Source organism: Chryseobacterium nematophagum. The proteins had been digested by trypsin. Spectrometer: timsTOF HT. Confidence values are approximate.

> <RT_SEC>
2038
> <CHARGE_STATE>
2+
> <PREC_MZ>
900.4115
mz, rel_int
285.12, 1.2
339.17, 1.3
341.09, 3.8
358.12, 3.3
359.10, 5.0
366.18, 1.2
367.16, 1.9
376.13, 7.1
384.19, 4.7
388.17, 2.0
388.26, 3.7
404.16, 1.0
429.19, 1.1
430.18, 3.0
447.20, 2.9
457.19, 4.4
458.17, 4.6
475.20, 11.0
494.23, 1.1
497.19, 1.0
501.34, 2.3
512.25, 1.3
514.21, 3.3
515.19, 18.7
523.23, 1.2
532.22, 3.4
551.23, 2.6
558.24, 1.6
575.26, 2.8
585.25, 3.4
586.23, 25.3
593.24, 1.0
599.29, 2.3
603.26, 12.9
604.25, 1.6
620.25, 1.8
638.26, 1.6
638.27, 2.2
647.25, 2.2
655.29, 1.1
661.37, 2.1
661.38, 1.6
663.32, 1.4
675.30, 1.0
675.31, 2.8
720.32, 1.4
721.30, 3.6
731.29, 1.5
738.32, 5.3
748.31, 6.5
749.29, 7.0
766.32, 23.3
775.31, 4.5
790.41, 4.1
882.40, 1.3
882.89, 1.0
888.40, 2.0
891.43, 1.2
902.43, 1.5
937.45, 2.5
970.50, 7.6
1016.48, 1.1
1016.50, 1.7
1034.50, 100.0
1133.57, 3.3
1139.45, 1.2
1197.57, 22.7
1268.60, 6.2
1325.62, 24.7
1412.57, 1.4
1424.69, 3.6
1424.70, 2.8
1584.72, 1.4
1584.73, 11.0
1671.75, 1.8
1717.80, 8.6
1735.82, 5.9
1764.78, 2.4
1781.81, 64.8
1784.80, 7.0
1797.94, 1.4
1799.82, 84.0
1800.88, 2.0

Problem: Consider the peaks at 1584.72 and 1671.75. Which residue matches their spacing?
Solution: The interval measures 87.03 and matches serine (S), residue mass 87.03.

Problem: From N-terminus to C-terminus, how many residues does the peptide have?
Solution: 15 residues long.

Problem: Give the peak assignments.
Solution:
358.12: b3-H2O
359.10: b3-NH3
376.13: b3
388.17: internal C[Carbamidomethyl]VGA
388.26: y3
404.16: internal SC[Carbamidomethyl]VG
447.20: a4
457.19: b4-H2O
458.17: b4-NH3
475.20: b4
501.34: y4
514.21: b5-H2O
515.19: b5-NH3
532.22: b5
575.26: a6
585.25: b6-H2O
586.23: b6-NH3
599.29: y9(2+)
603.26: b6
647.25: internal PM[Oxidation]EC[Carbamidomethyl]L
661.37: y5
663.32: y11(2+)
738.32: a7
748.31: b7-H2O
749.29: b7-NH3
766.32: b7
775.31: internal PM[Oxidation]EC[Carbamidomethyl]LQ
790.41: y6
937.45: y7
970.50: y8-CH4SO
1016.48: y8-H2O
1034.50: y8
1133.57: y9-CH4SO
1139.45: b10
1197.57: y9
1268.60: y10
1325.62: y11
1412.57: b12
1424.69: y12
1584.72: y13
1671.75: y14
1799.82: prec

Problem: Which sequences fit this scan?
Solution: QSC[Carbamidomethyl]VGAYPM[Oxidation]EC[Carbamidomethyl]LQIK - 99%

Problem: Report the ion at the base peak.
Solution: The ion observed at m/z 1034.50 is y8. It represents the last 8 residues (PMECLQIK), charge 1+.

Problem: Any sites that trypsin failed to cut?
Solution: None were missed.